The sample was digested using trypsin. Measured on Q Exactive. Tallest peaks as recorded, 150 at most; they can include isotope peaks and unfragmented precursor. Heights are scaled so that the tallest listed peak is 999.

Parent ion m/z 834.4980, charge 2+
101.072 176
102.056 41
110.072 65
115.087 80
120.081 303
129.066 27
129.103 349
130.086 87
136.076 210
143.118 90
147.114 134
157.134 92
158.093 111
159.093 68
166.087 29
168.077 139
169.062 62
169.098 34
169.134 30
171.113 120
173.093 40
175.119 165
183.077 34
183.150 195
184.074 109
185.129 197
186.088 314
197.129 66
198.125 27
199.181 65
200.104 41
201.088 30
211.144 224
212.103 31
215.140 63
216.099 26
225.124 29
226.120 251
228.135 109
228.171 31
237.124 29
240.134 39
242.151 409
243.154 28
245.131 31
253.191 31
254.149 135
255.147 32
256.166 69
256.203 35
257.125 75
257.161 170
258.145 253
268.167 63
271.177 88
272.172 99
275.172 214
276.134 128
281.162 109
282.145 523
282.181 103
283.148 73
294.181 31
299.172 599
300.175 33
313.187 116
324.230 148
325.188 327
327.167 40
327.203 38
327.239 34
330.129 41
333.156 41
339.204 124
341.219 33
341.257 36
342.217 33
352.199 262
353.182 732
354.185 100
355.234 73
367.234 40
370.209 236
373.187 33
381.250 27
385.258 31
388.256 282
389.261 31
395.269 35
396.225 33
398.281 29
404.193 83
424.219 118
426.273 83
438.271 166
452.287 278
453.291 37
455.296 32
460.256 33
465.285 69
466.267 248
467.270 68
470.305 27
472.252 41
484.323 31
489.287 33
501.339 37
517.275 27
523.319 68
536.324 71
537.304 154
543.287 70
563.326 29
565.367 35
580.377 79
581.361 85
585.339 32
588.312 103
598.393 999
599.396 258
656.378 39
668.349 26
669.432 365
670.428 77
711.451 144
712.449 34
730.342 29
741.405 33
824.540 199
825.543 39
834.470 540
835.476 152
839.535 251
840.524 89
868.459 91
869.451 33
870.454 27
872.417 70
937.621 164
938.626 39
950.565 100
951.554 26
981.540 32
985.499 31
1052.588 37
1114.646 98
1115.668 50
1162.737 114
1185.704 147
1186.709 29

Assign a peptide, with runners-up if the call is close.
QGLALAFQGIAPLLQK - confident

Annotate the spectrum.
101.07 = a1, 120.08 = F immonium, 129.10 = y1-H2O, 130.09 = y1-NH3, 143.12 = internal GL-CO, 147.11 = y1, 157.13 = internal LA-CO, 158.09 = a2, 168.08 = b2-H2O, 169.06 = b2-NH3, 169.10 = internal AP, 171.11 = internal GL, 183.15 = internal PL-CO, 185.13 = internal LA, 186.09 = b2, 211.14 = internal PL, 242.15 = internal LQ, 243.15 = internal LQ+i, 256.17 = internal ALA, 257.16 = y2-H2O, 258.15 = y2-NH3, 271.18 = a3, 275.17 = y2, 276.13 = internal FQ, 281.16 = b3-H2O, 282.15 = b3-NH3, 282.18 = internal IAP, 283.15 = b3-NH3+i, 299.17 = b3, 300.18 = b3+i, 324.23 = internal PLL, 333.16 = internal FQG, 339.20 = internal GIAP, 342.22 = a4, 352.20 = b4-H2O, 353.18 = b4-NH3, 354.19 = b4-NH3+i, 355.23 = internal LLQ, 370.21 = b4, 388.26 = y3, 389.26 = y3+i, 395.27 = internal IAPL, 404.19 = internal AFQG, 452.29 = internal PLLQ, 453.29 = internal PLLQ+i, 460.26 = internal LAFQ, 465.29 = b5-H2O, 466.27 = b5-NH3, 467.27 = b5-NH3+i, 501.34 = y4, 536.32 = b6-H2O, 537.30 = b6-NH3, 581.36 = y5-NH3, 598.39 = y5, 599.40 = y5+i, 669.43 = y6, 839.54 = y8, 868.46 = b9-H2O, 869.45 = b9-NH3, 870.45 = b9-NH3+i, 950.57 = y9-NH3, 1052.59 = b11-H2O, 1185.70 = y11, 1186.71 = y11+i

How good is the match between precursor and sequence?
Expected m/z 834.4958; deviation +2.6 ppm.